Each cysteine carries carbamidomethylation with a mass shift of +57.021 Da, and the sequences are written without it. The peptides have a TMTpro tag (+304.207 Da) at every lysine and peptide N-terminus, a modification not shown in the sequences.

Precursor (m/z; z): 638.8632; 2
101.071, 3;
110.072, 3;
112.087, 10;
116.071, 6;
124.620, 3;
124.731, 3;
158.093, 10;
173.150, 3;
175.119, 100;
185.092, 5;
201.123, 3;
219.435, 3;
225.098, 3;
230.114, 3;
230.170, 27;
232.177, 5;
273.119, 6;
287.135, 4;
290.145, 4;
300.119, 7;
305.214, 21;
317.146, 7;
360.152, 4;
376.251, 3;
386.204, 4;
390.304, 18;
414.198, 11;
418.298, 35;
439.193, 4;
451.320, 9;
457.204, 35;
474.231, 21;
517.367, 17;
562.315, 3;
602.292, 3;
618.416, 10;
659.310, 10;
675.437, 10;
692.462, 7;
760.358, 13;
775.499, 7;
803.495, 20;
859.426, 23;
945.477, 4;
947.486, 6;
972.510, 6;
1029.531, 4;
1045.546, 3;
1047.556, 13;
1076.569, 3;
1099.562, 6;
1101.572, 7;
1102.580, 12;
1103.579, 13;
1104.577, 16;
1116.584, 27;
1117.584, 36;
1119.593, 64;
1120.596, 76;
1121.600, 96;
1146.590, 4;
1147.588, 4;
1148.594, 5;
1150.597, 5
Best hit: IVTGQPSDR (firm)
Modified residues: only the fixed ones; Chemical formula: C48[13C]7H94N14[15N]2O18; Precursor mass error: +0.9 ppm; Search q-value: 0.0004; Observed mass: 1275.712 Da; Residues whose order the peaks leave open: P6-S7
Ion assignments:
101.071, 3 = immonium Q;
110.072, 3 = unassigned;
112.087, 10 = immonium R-NH3;
116.071, 6 = unassigned;
124.620, 3 = unassigned;
124.731, 3 = unassigned;
158.093, 10 = y1-NH3;
173.150, 3 = unassigned;
175.119, 100 = y1;
185.092, 5 = unassigned;
201.123, 3 = unassigned;
219.435, 3 = unassigned;
225.098, 3 = unassigned;
230.114, 3 = unassigned;
230.170, 27 = unassigned;
232.177, 5 = unassigned;
273.119, 6 = y2-NH3;
287.135, 4 = int TGQ;
290.145, 4 = y2;
300.119, 7 = int PSD;
305.214, 21 = cleaved tag;
317.146, 7 = unassigned;
360.152, 4 = y3-NH3;
376.251, 3 = unassigned;
386.204, 4 = int VTGQ;
390.304, 18 = a1;
414.198, 11 = unassigned;
418.298, 35 = b1;
439.193, 4 = unassigned;
451.320, 9 = unassigned;
457.204, 35 = y4-NH3;
474.231, 21 = y4;
517.367, 17 = b2;
562.315, 3 = unassigned;
602.292, 3 = y5;
618.416, 10 = b3;
659.310, 10 = y6;
675.437, 10 = b4;
692.462, 7 = unassigned;
760.358, 13 = y7;
775.499, 7 = a5;
803.495, 20 = b5;
859.426, 23 = y8;
945.477, 4 = unassigned;
947.486, 6 = unassigned;
972.510, 6 = unassigned;
1029.531, 4 = unassigned;
1045.546, 3 = unassigned;
1047.556, 13 = unassigned;
1076.569, 3 = unassigned;
1099.562, 6 = unassigned;
1101.572, 7 = unassigned;
1102.580, 12 = unassigned;
1103.579, 13 = unassigned;
1104.577, 16 = unassigned;
1116.584, 27 = unassigned;
1117.584, 36 = unassigned;
1119.593, 64 = unassigned;
1120.596, 76 = unassigned;
1121.600, 96 = unassigned;
1146.590, 4 = unassigned;
1147.588, 4 = unassigned;
1148.594, 5 = unassigned;
1150.597, 5 = unassigned

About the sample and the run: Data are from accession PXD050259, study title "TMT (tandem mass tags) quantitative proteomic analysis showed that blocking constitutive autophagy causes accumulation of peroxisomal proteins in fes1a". organism=Arabidopsis thaliana. Conditions of this sample: material: seedlings; medium: MS solid medium. Digestion of the proteins employed trypsin. Fragment spectra were generated by HCD and measured on Q Exactive HF.